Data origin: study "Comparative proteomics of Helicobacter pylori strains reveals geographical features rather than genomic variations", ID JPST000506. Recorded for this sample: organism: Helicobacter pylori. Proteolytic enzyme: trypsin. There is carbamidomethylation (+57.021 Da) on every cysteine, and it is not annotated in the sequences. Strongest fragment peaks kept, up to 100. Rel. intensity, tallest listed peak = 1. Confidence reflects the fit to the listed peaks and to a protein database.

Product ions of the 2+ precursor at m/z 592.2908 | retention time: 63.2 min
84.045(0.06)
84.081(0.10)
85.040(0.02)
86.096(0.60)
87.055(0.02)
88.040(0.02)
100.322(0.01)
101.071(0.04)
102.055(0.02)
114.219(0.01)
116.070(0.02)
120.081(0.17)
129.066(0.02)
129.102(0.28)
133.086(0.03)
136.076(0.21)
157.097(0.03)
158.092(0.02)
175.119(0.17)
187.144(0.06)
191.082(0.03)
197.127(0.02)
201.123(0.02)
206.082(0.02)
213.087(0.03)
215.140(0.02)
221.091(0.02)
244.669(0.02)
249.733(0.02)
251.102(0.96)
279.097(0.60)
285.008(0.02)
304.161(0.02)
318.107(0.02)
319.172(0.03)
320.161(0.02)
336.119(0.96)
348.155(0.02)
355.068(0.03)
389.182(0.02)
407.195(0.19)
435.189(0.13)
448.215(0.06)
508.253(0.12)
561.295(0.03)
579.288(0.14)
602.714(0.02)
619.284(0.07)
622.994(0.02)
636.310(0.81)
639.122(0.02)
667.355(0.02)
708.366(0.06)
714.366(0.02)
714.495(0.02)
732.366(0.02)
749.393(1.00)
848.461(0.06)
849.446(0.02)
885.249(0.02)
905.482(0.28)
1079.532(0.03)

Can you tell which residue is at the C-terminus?
R, that is, arginine.

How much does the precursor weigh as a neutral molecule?
The expression (m/z − 1.00728) × 2 evaluates to 1182.567 Da.

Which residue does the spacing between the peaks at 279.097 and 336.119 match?
The gap is 57.022, which matches glycine (G), residue mass 57.021.

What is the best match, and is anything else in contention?
DYGVIGAGFER
Est. probability: 0.99

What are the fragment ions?
mz,ion
84.045,imm. E-H2O
86.096,imm. L/I
88.040,a1
101.071,GA-CO internal
102.055,imm. E
120.081,imm. F
129.066,GA internal
129.102,GV-CO internal
136.076,imm. Y
157.097,GV internal
158.092,y1-NH3
175.119,y1
221.091,YG internal
251.102,a2
279.097,b2
304.161,y2
318.107,b3-H2O
320.161,YGV internal
336.119,b3
407.195,a4
435.189,b4
508.253,y4
579.288,y5
619.284,y6-NH3
636.310,y6
732.366,y7-NH3
749.393,y7
848.461,y8
905.482,y9

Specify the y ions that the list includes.
y1, y2, y4, y5, y6, y7, y8 and y9.

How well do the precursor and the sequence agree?
That is an error of +0.1 ppm, since the calculated m/z is 592.2907.

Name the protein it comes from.
Outer membrane protein assembly factor BamA (bamA, O25369, Helicobacter pylori), residues 842 to 852.

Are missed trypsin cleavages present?
There are none.